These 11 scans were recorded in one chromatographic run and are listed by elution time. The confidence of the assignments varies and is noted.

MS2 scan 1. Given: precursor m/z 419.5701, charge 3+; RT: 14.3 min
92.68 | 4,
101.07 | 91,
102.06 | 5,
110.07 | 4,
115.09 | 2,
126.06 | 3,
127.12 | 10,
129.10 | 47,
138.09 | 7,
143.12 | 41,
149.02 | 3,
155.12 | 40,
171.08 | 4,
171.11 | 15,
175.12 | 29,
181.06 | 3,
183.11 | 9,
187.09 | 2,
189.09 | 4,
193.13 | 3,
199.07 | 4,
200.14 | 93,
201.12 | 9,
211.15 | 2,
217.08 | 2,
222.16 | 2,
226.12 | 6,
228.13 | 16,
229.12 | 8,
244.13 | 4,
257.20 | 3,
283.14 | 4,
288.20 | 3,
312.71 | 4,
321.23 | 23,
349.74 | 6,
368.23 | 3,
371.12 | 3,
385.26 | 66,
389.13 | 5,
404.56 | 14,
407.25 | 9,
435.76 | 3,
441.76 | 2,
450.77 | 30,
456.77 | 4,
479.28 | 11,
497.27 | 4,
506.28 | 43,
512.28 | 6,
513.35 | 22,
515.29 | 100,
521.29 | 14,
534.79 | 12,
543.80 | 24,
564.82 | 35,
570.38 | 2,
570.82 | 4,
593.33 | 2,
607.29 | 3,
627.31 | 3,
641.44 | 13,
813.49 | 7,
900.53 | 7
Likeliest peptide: [Carbamidomethyl]-AVESGDKKPLR
Reliability: more likely than not
Lower-ranked matches: AVE[Carbamidomethyl]SGDKKPLR, less likely
Too few site-determining ions to place the modification firmly.
Observed mass: 1255.688 Da
Fragment ions, assuming the first: 101.07 a1, 102.06 Imm-E, 175.12 y1, 189.09 int ES-CO, 193.13 y3^2+, 199.07 int ES-H2O, 200.14 a2, 201.12 int VE-CO, 211.15 int PL, 217.08 int ES, 228.13 b2, 229.12 int VE, 244.13 int DK, 257.20 int KK, 288.20 y2, 312.71 y5-NH3^2+, 321.23 y5^2+, 368.23 y3-NH3, 385.26 y3, 389.13 int ESGD, 407.25 y7^2+, 441.76 y8-H2O^2+, 450.77 y8^2+, 506.28 y9-H2O^2+, 513.35 y4, 515.29 y9^2+, 564.82 y10^2+, 641.44 y5, 813.49 y7, 900.53 y8

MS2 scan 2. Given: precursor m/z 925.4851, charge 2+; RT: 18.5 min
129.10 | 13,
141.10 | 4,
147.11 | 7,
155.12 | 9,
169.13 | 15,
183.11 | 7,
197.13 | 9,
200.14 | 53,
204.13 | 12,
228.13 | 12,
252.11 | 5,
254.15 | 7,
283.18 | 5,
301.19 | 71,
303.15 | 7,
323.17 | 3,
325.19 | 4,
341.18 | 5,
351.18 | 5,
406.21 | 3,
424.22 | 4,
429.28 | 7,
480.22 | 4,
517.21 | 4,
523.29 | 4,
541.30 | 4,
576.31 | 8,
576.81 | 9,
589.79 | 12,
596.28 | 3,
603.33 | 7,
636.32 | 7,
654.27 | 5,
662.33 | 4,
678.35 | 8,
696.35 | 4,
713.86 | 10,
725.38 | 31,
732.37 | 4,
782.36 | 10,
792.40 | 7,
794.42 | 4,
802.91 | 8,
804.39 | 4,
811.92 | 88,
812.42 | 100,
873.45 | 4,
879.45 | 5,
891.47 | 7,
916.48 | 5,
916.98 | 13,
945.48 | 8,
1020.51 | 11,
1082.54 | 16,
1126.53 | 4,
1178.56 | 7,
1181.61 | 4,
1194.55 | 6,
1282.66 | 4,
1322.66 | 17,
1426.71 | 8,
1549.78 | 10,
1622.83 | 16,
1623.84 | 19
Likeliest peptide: NIPVGSTVHNVEMK[Carbamyl]PGK
Reliability: about even
Observed mass: 1848.956 Da
Fragment ions: 129.10 y1-H2O, 147.11 y1, 169.13 int PV-CO, 197.13 int PV, 200.14 a2, 204.13 y2, 228.13 b2, 252.11 int HN, 254.15 int PVG, 283.18 y3-H2O, 301.19 y3, 303.15 int MK[Carbamyl], 325.19 b3, 341.18 int PVGS, 351.18 int VHN, 480.22 int HNVE, 541.30 int PVGSTV, 603.33 y5, 713.86 y13^2+, 732.37 y6, 802.91 y15-H2O^2+, 811.92 y15^2+, 812.42 y15^2+ isotope, 916.48 p-H2O^2+, 916.98 p-NH3^2+, 945.48 y8, 1082.54 y9, 1181.61 y10, 1282.66 y11, 1426.71 y13, 1549.78 b14, 1622.83 y15, 1623.84 y15 isotope

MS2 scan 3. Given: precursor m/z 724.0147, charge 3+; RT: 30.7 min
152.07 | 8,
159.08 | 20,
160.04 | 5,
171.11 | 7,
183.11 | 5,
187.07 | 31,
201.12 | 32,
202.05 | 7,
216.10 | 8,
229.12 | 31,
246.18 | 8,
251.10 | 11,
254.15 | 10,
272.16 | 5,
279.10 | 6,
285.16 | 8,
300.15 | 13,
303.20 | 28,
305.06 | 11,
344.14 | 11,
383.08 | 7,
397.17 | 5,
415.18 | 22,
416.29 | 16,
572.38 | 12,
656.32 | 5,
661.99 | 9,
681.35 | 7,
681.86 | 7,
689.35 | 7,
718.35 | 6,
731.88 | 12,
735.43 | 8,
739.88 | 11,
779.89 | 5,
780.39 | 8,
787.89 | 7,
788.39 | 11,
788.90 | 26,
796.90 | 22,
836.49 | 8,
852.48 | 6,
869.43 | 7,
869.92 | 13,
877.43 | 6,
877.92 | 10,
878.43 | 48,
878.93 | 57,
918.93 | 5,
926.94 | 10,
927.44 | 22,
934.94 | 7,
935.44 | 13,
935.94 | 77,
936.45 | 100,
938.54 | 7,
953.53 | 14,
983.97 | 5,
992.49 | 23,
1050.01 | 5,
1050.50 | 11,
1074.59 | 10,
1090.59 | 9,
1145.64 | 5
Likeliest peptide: ADIDYNTSEAH[Oxidation]TTYGVIGVK
Reliability: less likely
Lower-ranked matches: ADIDYNTSEAH[Oxidation]TTYGVLGVK, less likely
The sequence fits with Ile and with Leu.
Observed mass: 2169.022 Da
Fragment ions, assuming the first: 159.08 a2, 171.11 int IG, 187.07 b2, 201.12 int DI-CO, 216.10 int NT, 229.12 int DI, 246.18 y2, 251.10 int DY-CO, 272.16 a3, 279.10 int DY, 300.15 b3, 303.20 y3, 344.14 int DID, 397.17 b4-H2O, 415.18 b4, 416.29 y4, 572.38 y6, 661.99 y18^3+, 689.35 y13^2+, 718.35 p-NH3^3+, 735.43 y7, 739.88 y14^2+, 787.89 y15-H2O^2+, 788.39 y15-NH3^2+, 796.90 y15^2+, 836.49 y8, 869.43 y16-H2O^2+, 869.92 y16-NH3^2+, 878.43 y16^2+, 878.93 y16^2+ isotope, 926.94 y17-H2O^2+, 927.44 y17-NH3^2+, 935.94 y17^2+, 936.45 y17^2+ isotope, 983.97 y18-NH3^2+, 992.49 y18^2+, 1050.01 y19^2+, 1090.59 y10

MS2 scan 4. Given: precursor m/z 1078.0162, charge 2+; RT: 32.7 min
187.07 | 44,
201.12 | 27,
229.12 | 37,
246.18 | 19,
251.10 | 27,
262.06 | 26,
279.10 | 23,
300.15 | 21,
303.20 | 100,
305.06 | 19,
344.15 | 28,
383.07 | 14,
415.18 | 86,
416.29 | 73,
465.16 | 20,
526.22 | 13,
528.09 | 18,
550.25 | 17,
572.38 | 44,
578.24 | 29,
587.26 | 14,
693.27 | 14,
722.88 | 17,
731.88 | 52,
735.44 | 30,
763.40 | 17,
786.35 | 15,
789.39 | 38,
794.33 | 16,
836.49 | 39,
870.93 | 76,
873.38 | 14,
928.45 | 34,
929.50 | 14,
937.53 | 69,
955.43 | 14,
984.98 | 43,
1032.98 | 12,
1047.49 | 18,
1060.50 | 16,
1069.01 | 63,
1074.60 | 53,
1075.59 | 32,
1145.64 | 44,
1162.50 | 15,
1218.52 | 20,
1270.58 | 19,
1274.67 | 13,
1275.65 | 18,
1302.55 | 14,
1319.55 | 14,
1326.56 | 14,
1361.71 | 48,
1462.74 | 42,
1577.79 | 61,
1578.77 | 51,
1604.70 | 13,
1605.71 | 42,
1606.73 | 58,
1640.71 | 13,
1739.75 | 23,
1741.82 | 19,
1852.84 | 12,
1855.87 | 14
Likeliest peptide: ADIDYN[Deamidated]TSEAHTTYGVIGVK
Reliability: about even
Lower-ranked matches: ADIDYN[Deamidated]TSEAHTTYGVLGVK, about even
The sequence fits with Ile and with Leu.
Observed mass: 2154.018 Da
Fragment ions, assuming the first: 187.07 b2, 201.12 int DI-CO, 229.12 int DI, 246.18 y2, 251.10 int DY-CO, 279.10 int DY, 300.15 b3, 303.20 y3, 344.15 int DID, 415.18 b4, 416.29 y4, 550.25 a5, 572.38 y6, 578.24 b5, 693.27 b6, 722.88 y14-H2O^2+, 731.88 y14^2+, 735.44 y7, 789.39 y15^2+, 794.33 b7, 836.49 y8, 870.93 y16^2+, 928.45 y17^2+, 937.53 y9, 955.43 b18^2+, 984.98 y18^2+, 1069.01 p-H2O^2+, 1074.60 y10, 1145.64 y11, 1274.67 y12, 1319.55 b12, 1361.71 y13, 1462.74 y14, 1577.79 y15, 1739.75 b16, 1852.84 b17, 1855.87 y17

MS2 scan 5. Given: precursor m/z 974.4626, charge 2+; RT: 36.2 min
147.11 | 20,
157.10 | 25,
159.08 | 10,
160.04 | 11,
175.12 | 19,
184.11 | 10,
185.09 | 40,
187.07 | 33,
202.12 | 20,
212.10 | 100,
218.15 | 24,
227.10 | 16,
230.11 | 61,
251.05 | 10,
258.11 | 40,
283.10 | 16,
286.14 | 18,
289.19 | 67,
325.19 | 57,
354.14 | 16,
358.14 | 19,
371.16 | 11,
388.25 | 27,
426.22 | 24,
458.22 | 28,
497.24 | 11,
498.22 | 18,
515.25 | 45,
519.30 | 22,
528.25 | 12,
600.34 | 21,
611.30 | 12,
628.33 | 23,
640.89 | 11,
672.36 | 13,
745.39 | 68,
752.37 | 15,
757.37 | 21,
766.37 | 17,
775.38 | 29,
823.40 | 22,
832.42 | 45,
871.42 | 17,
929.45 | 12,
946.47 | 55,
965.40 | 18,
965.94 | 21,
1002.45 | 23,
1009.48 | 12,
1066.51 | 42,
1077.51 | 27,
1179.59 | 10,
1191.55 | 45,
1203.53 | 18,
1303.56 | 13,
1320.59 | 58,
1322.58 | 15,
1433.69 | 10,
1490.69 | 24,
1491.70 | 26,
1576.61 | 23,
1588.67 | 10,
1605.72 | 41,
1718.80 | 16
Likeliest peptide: [Carbamidomethyl]-ATIDGLENMNSPEMVAAK
Reliability: about even
Observed mass: 1946.911 Da
Fragment ions: 147.11 y1, 157.10 int SP-CO, 185.09 int SP, 202.12 a2, 212.10 b2-H2O, 218.15 y2, 227.10 int PE, 230.11 b2, 286.14 int IDG, 289.19 y3, 325.19 b3-H2O, 358.14 int PEM, 388.25 y4, 458.22 b4, 497.24 b5-H2O, 515.25 b5, 519.30 y5, 600.34 a6, 628.33 b6, 745.39 y7, 757.37 b7, 832.42 y8, 871.42 b8, 946.47 y9, 965.94 p-NH3^2+, 1002.45 b9, 1077.51 y10, 1191.55 y11, 1203.53 b11, 1303.56 y12-NH3, 1320.59 y12, 1433.69 y13, 1490.69 y14, 1491.70 y14 isotope, 1605.72 y15, 1718.80 y16

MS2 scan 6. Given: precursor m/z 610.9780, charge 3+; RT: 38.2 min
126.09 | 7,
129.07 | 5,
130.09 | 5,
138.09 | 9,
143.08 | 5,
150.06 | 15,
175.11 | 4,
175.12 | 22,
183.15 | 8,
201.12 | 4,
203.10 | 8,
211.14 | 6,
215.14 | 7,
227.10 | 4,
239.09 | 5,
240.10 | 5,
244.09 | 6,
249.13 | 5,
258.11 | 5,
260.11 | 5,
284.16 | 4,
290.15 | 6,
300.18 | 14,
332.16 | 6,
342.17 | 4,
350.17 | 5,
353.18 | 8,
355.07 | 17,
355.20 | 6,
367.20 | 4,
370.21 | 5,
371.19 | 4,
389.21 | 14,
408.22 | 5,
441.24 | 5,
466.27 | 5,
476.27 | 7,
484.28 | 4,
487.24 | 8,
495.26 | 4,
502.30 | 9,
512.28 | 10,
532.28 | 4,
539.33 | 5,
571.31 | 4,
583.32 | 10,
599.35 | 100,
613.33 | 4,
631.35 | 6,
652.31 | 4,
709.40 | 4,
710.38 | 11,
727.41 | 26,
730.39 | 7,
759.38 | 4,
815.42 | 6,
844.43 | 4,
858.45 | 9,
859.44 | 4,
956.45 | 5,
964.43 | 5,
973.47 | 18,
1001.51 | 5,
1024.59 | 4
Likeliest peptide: AAAQK[Acetyl]AFNEMQPIVDR
Reliability: highly likely
Modifications: acetylation on K5
Bonds covered: 13 of 15
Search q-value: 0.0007
Observed mass: 1829.912 Da
Fragment ions: 126.09 Imm-K(ac)-NH3, 143.08 b2, 175.12 y1, 183.15 int PI-CO, 211.14 int PI, 244.09 int NE, 260.11 int MQ, 290.15 y2, 300.18 y5^2+, 342.17 b4, 355.20 y6-H2O^2+, 370.21 int AQK[Acetyl], 389.21 y3, 441.24 int AAQK[Acetyl], 487.24 b9^2+, 495.26 b5-NH3, 502.30 y4, 512.28 b5, 583.32 b6, 599.35 y5, 709.40 y6-H2O, 710.38 y6-NH3, 727.41 y6, 730.39 b7, 844.43 b8, 858.45 y7, 956.45 b9-NH3, 973.47 b9

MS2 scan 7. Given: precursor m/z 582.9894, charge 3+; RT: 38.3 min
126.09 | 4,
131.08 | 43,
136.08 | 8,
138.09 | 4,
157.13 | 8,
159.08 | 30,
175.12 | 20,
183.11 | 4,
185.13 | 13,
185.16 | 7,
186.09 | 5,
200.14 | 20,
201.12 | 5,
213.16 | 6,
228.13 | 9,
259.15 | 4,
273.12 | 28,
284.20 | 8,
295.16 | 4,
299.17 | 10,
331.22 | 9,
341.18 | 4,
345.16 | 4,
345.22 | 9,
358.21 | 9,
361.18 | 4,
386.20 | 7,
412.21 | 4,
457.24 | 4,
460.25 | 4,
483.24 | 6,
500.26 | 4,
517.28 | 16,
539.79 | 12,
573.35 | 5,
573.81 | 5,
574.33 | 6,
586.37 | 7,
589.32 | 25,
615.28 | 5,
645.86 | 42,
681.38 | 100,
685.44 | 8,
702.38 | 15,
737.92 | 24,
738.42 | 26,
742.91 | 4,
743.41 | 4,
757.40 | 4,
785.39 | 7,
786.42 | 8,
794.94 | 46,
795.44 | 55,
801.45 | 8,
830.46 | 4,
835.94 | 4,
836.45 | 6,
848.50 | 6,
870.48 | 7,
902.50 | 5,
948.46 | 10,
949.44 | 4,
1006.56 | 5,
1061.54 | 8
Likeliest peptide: SANIALVLYK[Acetyl]DGERR
Reliability: highly likely
Modifications: acetylation on K10
Bonds covered: 11 of 14
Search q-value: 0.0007
Observed mass: 1745.946 Da
Fragment ions: 126.09 Imm-K(ac)-NH3, 131.08 a2, 136.08 Imm-Y, 157.13 int IA-CO, 159.08 b2, 175.12 y1, 185.13 int IA, 185.16 int LV-CO, 186.09 int AN, 200.14 int NI-CO, 213.16 int LV, 228.13 int NI, 259.15 y4^2+, 273.12 b3, 284.20 int ALV, 299.17 int ANI, 331.22 y2, 358.21 a4, 386.20 b4, 457.24 b5, 483.24 y7^2+, 500.26 y4-NH3, 517.28 y4, 539.79 y8^2+, 589.32 y9^2+, 615.28 y5-NH3, 645.86 y10^2+, 681.38 y11^2+, 737.92 y12^2+, 738.42 y12^2+ isotope, 785.39 y6-NH3, 786.42 y13-NH3^2+, 794.94 y13^2+, 795.44 y13^2+ isotope, 830.46 y14^2+, 948.46 y7-NH3, 1061.54 y8-NH3

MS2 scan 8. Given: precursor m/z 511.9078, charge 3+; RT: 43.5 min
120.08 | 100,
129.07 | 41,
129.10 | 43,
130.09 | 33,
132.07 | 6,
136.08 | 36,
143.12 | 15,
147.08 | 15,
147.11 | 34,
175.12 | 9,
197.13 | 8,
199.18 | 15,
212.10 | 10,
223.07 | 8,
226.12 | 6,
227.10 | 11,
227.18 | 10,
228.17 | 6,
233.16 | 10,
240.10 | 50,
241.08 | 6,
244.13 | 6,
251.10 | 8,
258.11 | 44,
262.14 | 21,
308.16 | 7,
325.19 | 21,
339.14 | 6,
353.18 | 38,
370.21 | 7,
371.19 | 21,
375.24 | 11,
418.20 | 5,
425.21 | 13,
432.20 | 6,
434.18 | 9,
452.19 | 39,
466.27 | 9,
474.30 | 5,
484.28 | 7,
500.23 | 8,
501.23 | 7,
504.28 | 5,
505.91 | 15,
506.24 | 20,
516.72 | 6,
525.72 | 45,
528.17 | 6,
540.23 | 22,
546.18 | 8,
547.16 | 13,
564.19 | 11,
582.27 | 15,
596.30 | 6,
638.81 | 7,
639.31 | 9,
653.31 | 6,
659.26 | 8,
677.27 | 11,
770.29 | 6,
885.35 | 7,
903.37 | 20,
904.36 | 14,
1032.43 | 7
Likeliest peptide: EQIIFPEIDYDK + an aluminium ion in place of three protons (+23.958 Da) (site open)
Reliability: highly likely
Observed mass: 1532.702 Da
Fragment ions: 120.08 Imm-F, 129.10 y1-H2O, 130.09 y1-NH3, 136.08 Imm-Y, 147.11 y1, 199.18 int II-CO, 227.18 int II, 240.10 b2-H2O, 241.08 b2-NH3, 244.13 y2-H2O, 258.11 b2, 262.14 y2, 353.18 b3-H2O, 371.19 b3, 425.21 y3, 452.19 y7^2+, 466.27 b4-H2O, 484.28 b4, 505.91 p-H2O^3+, 506.24 p-NH3^3+, 516.72 y8-H2O^2+, 525.72 y8^2+, 540.23 y4, 582.27 y9^2+, 638.81 y10^2+, 639.31 y10^2+ isotope, 653.31 y5, 885.35 y7-H2O, 903.37 y7, 1032.43 y8-H2O

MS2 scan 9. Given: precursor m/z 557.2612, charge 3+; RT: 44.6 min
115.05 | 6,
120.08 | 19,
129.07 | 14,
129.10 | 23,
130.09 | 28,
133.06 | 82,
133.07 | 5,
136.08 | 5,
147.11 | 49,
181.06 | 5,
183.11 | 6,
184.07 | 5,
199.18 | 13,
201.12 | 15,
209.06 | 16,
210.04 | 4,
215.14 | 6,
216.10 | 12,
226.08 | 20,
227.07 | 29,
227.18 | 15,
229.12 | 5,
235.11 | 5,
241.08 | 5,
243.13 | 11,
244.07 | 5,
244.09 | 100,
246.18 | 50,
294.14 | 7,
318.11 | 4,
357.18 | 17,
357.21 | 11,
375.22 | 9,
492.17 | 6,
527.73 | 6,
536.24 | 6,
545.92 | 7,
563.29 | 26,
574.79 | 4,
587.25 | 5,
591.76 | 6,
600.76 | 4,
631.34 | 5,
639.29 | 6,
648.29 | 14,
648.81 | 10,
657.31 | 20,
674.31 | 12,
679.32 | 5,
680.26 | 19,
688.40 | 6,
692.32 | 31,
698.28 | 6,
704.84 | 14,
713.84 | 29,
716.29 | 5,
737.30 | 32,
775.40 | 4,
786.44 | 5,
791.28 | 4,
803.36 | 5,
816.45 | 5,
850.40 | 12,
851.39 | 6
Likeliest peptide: DQLLENLQEGMEVK plus an aluminium ion in place of three protons (+23.958 Da), site not determined
Reliability: highly likely
Observed mass: 1668.762 Da
Fragment ions: 129.10 y1-H2O, 130.09 y1-NH3, 147.11 y1, 199.18 int LL-CO, 201.12 int EV-CO, 216.10 a2, 226.08 b2-H2O, 227.07 b2-NH3, 227.18 int LL, 229.12 int EV, 244.09 b2, 246.18 y2, 318.11 int EGM, 357.18 b3, 357.21 y3-H2O, 375.22 y3, 563.29 y5, 591.76 y10-H2O^2+, 600.76 y10^2+, 648.29 y11-H2O^2+, 657.31 y11^2+, 674.31 y6-H2O, 692.32 y6, 704.84 y12-H2O^2+, 713.84 y12^2+, 737.30 b6, 803.36 y7-NH3

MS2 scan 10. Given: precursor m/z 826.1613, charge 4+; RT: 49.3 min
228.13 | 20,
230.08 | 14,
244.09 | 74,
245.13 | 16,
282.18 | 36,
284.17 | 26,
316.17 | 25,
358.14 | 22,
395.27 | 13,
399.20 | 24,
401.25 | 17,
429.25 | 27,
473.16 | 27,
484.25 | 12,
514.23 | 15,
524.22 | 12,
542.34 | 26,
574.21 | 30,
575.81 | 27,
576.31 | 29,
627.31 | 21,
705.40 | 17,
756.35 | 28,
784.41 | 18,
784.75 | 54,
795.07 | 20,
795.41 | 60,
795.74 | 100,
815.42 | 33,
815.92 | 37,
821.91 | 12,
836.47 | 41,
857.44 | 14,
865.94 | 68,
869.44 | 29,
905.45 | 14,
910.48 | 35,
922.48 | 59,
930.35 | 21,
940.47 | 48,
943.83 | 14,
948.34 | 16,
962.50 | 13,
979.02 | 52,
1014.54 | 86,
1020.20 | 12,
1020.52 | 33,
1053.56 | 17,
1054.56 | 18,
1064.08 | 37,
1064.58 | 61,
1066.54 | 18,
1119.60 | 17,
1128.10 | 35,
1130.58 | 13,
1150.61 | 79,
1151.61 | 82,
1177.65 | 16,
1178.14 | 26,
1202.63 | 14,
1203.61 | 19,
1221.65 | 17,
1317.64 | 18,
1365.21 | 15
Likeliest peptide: D[Carbamidomethyl]ANDTGSTEVQVALLTAQINHLQGHFAEHK
Reliability: about even
Lower-ranked matches: [Carbamidomethyl]-DANDTGSTEVQVALLTAQINHLQGHFAEHK, less likely
Too few site-determining ions to place the modification firmly.
Observed mass: 3300.616 Da
Fragment ions, assuming the first: 244.09 b2, 284.17 y2, 316.17 y5^2+, 358.14 b3, 473.16 b4, 484.25 y4, 574.21 b5, 815.42 y14^2+, 815.92 y14^2+ isotope, 821.91 p-NH3^4+, 865.94 y15^2+, 922.48 y16^2+, 930.35 b9-H2O, 943.83 y26^3+, 948.34 b9, 979.02 y17^2+, 1014.54 y18^2+, 1064.08 y19^2+, 1064.58 y19^2+ isotope, 1066.54 y9, 1119.60 y20-NH3^2+, 1128.10 y20^2+, 1177.65 y21^2+, 1178.14 y21^2+ isotope, 1203.61 y10, 1317.64 y11

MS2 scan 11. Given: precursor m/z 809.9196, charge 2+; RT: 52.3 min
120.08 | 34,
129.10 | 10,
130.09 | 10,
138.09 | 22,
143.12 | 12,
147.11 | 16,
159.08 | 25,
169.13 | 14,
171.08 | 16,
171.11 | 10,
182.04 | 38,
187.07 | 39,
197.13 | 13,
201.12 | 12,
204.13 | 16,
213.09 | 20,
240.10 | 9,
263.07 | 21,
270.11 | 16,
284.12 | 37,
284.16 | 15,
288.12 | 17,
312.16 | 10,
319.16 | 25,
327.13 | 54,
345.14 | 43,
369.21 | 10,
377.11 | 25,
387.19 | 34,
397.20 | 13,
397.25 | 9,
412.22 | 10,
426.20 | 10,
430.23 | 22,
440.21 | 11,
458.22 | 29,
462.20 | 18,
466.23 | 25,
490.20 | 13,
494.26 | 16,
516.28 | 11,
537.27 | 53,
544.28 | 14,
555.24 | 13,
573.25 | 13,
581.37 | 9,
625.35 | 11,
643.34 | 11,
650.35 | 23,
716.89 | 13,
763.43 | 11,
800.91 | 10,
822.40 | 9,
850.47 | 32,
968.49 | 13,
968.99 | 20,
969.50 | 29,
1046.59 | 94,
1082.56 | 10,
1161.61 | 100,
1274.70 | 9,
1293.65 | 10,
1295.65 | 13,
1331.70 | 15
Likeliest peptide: DATGIDPVSLIAFD[Carbamidomethyl]K
Reliability: more likely than not
Observed mass: 1617.825 Da
Fragment ions: 120.08 Imm-F, 129.10 y1-H2O, 130.09 y1-NH3, 143.12 int GI-CO, 147.11 y1, 159.08 a2, 169.13 int PV-CO, 171.11 int GI, 187.07 b2, 197.13 int PV, 201.12 int SL, 213.09 int DP, 270.11 b3-H2O, 284.16 int PVS, 288.12 b3, 312.16 int DPV, 319.16 y2, 327.13 b4-H2O, 345.14 b4, 387.19 int TGID, 397.25 int PVSL, 430.23 a5, 440.21 b5-H2O, 458.22 b5, 466.23 y3, 537.27 y4, 555.24 b6-H2O, 573.25 b6, 581.37 int PVSLIA, 650.35 y5, 716.89 y13^2+, 763.43 y6, 800.91 p-H2O^2+, 850.47 y7, 969.50 b10, 1046.59 y9, 1161.61 y10, 1274.70 y11, 1331.70 y12

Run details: Recorded for this sample: method: data-dependent acquisition. Digestion of the proteins employed trypsin. Acquired with HCD fragmentation.